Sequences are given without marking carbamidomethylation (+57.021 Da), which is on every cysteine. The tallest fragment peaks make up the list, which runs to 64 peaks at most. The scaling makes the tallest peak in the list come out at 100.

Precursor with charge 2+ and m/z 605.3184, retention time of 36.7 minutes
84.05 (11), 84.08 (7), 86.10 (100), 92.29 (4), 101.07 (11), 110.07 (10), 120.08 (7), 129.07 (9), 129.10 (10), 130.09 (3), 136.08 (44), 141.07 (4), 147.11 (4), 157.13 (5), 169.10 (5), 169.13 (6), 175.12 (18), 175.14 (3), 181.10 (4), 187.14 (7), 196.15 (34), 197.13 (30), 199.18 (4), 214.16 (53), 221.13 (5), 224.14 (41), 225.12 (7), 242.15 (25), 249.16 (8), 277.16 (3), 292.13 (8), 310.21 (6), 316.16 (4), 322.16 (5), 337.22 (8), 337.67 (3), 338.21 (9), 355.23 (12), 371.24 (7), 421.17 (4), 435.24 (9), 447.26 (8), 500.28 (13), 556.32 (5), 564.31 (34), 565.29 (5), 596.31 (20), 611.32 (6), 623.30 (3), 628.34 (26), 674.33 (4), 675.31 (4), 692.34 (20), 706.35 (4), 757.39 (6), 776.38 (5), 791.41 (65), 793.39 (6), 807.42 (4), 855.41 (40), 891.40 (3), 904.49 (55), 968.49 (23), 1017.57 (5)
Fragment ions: 175.12 (y1); 322.16 (y2); 435.24 (y3); 692.34 (y5); 855.41 (y6); 968.49 (y7); 242.15 (b2); 355.23 (b3); 371.24 (y3-CH4SO); 674.33 (y5-H2O); 675.31 (y5-NH3); 337.67 (y5-H2O²⁺); 791.41 (y6-CH4SO); 904.49 (y7-CH4SO); 224.14 (b2-H2O); 225.12 (b2-NH3); 337.22 (b3-H2O); 338.21 (b3-NH3); 500.28 (b4-H2O); 628.34 (b5-H2O); 757.39 (b6-H2O); 101.07 (a1); 214.16 (a2); 596.31 (precursor-H2O²⁺); 249.16 (int(IY-CO)); 277.16 (int(IY)); 292.13 (int(YQ)); 421.17 (int(YQE)); 84.05 (immonium E-H2O); 86.10 (immonium L/I); 136.08 (immonium Y)
Likeliest peptide: QLIYQEIM[Oxidation]R
Conf.: firm, 99%
Mods: oxidation on M8 | Molecular formula: C53H88N14O16S | Share of listed intensity explained: 72% | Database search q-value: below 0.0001 | From protein: Mitogen-activated protein kinase (FUG_LOCUS356385, A0A2H3G2N0) | Location: 347-355 | Measured neutral mass: 1208.622 Da | Order taken from the database: Q1-L2, Q5-E6

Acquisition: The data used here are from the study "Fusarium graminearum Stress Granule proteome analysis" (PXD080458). Derived from Fusarium graminearum. Sample conditions: extract: stress granule-enriched fraction. Proteolysis: trypsin. Acquired on Q Exactive.